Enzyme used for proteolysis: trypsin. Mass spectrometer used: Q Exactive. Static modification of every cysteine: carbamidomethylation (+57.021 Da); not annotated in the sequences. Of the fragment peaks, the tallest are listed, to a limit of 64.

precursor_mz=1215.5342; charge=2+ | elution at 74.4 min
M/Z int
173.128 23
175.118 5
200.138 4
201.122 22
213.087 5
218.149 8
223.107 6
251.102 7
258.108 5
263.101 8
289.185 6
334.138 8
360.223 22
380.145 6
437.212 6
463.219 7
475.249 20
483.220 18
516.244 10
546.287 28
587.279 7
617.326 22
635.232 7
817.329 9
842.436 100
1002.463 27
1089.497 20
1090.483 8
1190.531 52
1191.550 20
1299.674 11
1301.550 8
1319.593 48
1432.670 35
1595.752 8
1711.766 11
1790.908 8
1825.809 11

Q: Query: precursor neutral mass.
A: 2429.054 Da, found by subtracting 1.00728 from the m/z and multiplying the difference by 2.

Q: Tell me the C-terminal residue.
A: Lysine, symbol K.

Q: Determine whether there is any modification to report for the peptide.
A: No, nothing to report.

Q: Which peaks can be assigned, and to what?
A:
ion	m/z
y2	218.149
y3	289.185
y4	360.223
y5	475.249
y6	546.287
y7	617.326
y10	842.436
y11	1002.463
y12	1089.497
y13	1190.531
y14	1319.593
y15	1432.670
y16	1595.752
y18	1825.809
b2	201.122
b4	463.219
y2-H2O	200.138
b5-H2O	516.244
b6-H2O	587.279
b8-H2O	817.329
a2	173.128
int(DAA)	258.108
int(FD)	263.101
int(FDA)	334.138
int(PGAAAD)	483.220

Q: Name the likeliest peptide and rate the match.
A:
- TVFDAADDYLETSCPGAAADAAAK, 90%

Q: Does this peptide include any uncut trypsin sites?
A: Zero.